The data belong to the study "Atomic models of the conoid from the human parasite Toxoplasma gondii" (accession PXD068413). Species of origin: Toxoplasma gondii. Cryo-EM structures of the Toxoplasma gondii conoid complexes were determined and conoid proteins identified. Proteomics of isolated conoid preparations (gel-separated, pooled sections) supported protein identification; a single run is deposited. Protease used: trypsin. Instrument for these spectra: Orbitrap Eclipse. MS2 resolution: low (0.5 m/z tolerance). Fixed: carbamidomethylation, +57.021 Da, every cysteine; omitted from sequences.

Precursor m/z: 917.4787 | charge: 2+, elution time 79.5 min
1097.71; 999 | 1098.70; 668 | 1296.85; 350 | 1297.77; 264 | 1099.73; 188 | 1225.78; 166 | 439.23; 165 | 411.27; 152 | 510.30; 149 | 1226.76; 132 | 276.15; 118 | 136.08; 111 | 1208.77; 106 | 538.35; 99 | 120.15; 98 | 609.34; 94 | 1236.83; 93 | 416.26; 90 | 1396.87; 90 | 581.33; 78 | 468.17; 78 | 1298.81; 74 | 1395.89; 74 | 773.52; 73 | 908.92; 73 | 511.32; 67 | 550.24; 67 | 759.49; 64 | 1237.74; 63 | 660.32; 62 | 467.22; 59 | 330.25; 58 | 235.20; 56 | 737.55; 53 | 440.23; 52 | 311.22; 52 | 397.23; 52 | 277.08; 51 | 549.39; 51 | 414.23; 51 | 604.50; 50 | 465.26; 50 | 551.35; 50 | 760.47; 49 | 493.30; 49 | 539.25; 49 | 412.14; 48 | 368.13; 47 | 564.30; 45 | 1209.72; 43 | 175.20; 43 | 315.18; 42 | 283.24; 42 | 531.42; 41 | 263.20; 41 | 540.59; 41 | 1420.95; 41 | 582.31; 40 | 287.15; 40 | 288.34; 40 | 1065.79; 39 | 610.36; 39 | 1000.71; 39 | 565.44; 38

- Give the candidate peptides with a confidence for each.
  AGFYVAQPQLVEDLQR
Confidence: near certain, 99%
Competing matches: nothing close

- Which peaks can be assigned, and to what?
  immonium F at 120.15, immonium Y at 136.08, y1 at 175.20, b3 at 276.15, a4 at 411.27, y3 at 416.26, b4 at 439.23, b4 isotope at 440.23, a5 at 510.30, y4 at 531.42, b5 at 538.35, y9 2+ at 549.39, a6 at 581.33, b6 at 609.34, b6 isotope at 610.36, y5 at 660.32, b7 at 737.55, y6 at 759.49, y8 at 1000.71, y9 at 1097.71, y9 isotope at 1098.70, y10-NH3 at 1208.77, y10-NH3 isotope at 1209.72, y10 at 1225.78, y10 isotope at 1226.76, y11 at 1296.85, y11 isotope at 1297.77, y12 at 1395.89

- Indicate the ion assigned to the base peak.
  The ion observed at m/z 1097.71 is y9. It represents the last 9 residues (PQLVEDLQR), charge 1+.

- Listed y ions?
  y1, y3, y4, y5, y6, y8, y9, y10, y11 and y12.

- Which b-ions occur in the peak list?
  b3, b4, b5, b6 and b7.